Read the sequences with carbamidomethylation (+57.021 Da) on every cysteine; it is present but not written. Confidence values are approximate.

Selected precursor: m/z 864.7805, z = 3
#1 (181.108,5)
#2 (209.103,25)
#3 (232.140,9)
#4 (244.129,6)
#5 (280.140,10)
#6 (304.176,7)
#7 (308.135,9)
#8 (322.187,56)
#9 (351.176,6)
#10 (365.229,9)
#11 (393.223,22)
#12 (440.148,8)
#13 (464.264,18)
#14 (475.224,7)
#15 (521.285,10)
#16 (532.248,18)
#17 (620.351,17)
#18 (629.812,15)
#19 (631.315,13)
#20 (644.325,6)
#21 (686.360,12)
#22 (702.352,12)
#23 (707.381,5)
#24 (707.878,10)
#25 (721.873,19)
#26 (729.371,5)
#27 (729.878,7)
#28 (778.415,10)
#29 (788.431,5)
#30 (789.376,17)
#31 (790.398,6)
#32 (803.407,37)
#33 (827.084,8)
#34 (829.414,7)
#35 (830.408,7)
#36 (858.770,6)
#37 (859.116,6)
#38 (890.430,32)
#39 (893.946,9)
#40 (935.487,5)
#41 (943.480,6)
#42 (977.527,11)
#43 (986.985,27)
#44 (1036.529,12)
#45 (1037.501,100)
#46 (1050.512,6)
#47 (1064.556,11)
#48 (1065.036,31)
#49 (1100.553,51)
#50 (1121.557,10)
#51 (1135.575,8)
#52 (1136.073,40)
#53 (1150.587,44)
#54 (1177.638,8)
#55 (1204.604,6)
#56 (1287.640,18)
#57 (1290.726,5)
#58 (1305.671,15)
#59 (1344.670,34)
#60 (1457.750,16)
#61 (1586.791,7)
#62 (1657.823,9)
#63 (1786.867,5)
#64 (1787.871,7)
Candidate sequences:
1. IAHAAGVSVEAELGHIFTSAVGGGEGR (confidence 99%)
Elemental formula: C112H178N34O37; Theoretical neutral mass: 2591.3092 Da; Precursor error: +4.0 ppm; Matched intensity: 88%; Backbone bonds with an ion: 23 of 26; Source protein: Ketose-bisphosphate aldolase (ANACAC_02672, B0MGG1); Taxon: Anaerostipes caccae; Measured neutral mass: 2591.320 Da; Residues whose order the peaks leave open: G23-E25, G26-R27
Fragment ions:
  181.11 internal AH-28
  209.10 internal AH
  232.14 y2
  244.13 internal GVS
  280.14 internal AHA
  304.18 b3-18
  322.19 b3
  351.18 internal AHAA
  365.23 a4
  393.22 b4
  464.26 b5
  475.22 y5
  521.29 b6
  532.25 y6
  620.35 b7
  631.32 y7
  644.33 y13(2+)
  702.35 y8
  707.38 b8
  721.87 b15(2+)
  729.37 y15(2+)
  729.88 y15(2+) iso1
  778.42 b16(2+)
  788.43 b9-18
  789.38 y9
  803.41 y25(3+)
  827.08 y26(3+)
  829.41 y17(2+)
  858.77 precursor-18(3+)
  859.12 precursor-17(3+)
  890.43 y10
  893.95 y18(2+)
  935.49 b10
  943.48 y19(2+)
  986.99 y20(2+)
  1036.53 y21(2+)
  1037.50 y11
  1065.04 y22(2+)
  1100.55 y23(2+)
  1135.58 b12
  1136.07 y24(2+)
  1150.59 y12
  1204.60 y25(2+)
  1287.64 y13
  1305.67 b14
  1344.67 y14
  1457.75 y15
  1586.79 y16
  1657.82 y17
  1786.87 y18
  1787.87 y18 iso1
Probable co-eluting peptide: M(ox)EYILSPSILSADFK, charge 2, m/z 865.44; its peaks: b3 440.15, y9 977.53, b9 1050.51, y10 1064.56, y11 1177.64, y12 1290.73

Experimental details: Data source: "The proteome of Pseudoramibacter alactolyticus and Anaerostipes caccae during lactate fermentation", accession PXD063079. Species listed for the study: Anaerostipes caccae and Pseudoramibacter alactolyticus. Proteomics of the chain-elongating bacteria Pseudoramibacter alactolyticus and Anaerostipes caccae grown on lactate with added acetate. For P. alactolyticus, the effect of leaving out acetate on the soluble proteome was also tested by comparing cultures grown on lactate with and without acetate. Mid-exponential cell pellets lysed by bead beating in deoxycholate/B-PER, TCA precipitation, reduction/alkylation, trypsin digestion, C18 tip cleanup; label-free nanoLC-MS/MS on Q Exactive, C18, positive mode, Top10 DDA. Sample conditions: material: cells; time: mid-exponential phase. Digestion of the proteins employed trypsin. Fragmentation: HCD; instrument: Q Exactive.